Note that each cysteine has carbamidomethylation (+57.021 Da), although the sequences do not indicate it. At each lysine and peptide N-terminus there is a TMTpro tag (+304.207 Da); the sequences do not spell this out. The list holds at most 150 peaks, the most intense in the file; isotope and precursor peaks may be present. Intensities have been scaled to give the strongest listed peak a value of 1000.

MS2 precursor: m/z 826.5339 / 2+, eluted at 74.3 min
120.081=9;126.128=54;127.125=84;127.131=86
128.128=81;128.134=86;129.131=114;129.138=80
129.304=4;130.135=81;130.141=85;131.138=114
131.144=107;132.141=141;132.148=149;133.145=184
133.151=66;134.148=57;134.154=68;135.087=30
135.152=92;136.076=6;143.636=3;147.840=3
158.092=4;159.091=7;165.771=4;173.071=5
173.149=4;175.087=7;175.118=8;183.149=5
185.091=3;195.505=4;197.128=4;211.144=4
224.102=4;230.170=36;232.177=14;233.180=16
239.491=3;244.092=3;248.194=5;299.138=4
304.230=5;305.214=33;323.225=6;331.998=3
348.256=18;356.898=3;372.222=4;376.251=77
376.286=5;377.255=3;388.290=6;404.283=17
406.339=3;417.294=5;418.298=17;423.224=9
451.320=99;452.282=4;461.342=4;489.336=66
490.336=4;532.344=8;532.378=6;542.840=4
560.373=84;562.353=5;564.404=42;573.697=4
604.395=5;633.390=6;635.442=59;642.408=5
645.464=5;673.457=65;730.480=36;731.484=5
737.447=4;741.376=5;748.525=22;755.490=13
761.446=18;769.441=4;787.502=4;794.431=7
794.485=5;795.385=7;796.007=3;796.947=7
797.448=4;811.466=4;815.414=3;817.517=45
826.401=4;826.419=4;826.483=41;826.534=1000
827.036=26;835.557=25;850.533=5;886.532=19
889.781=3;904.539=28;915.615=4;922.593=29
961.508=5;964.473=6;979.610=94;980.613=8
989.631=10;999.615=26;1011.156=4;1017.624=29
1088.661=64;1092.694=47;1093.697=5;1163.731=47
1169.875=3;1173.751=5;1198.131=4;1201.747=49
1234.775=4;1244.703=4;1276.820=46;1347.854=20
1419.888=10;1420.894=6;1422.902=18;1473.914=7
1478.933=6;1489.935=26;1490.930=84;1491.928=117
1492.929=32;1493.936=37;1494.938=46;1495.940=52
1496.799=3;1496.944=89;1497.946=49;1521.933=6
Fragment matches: y(1) at 451.32, y(2) at 564.40, y(3) at 635.44, y(4) at 748.53, y(5) at 835.56, y(6) at 922.59, y(7) at 979.61, y(8) at 1092.69, y(9) at 1163.73, y(10) at 1276.82, b(1) at 376.25, b(2) at 489.34, b(3) at 560.37, b(4) at 673.46, b(5) at 730.48, b(6) at 817.52, b(7) at 904.54, b(8) at 1017.62, b(9) at 1088.66, b(10) at 1201.75, b(7)-H2O at 886.53, b(8)-H2O at 999.62, a(1) at 348.26, a(2) at 461.34, a(3) at 532.38, a(4) at 645.46, a(8) at 989.63, a(10) at 1173.75, prec++ at 826.53, whole tag at 305.21, reporter ion at 126.13, reporter ion at 127.13, reporter ion at 127.13, reporter ion at 128.13, reporter ion at 128.13, reporter ion at 129.13, reporter ion at 129.14, reporter ion at 130.14, reporter ion at 130.14, reporter ion at 131.14, reporter ion at 131.14, reporter ion at 132.14, reporter ion at 132.15, reporter ion at 133.15, reporter ion at 133.15, reporter ion at 134.15, reporter ion at 134.15, reporter ion at 135.15, b(1) isotope at 377.26, b(2) isotope at 490.34, b(5) isotope at 731.48, prec++ isotope at 827.04, y(7) isotope at 980.61, y(8) isotope at 1093.70
Match: ALALGSSLALK - 99%
Calculated monoisotopic mass: 1651.0529 Da
Mass error: +0.2 ppm
Intensity explained: 78%
Bonds covered: 10 of 10
Protein: Synaptic vesicle glycoprotein 2A (Sv2a, Q9JIS5)
Species: Mus musculus
Specificity: one end was not made by the enzyme
Order not shown by the fragments: none

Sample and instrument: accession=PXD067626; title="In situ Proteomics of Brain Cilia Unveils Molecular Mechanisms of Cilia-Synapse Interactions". Sample from Mus musculus. Recorded for this sample: extract: streptavidin-enriched biotinylated proteins; fraction: fraction 11. Protein digestion was performed with trypsin. Fragmentation was done with HCD.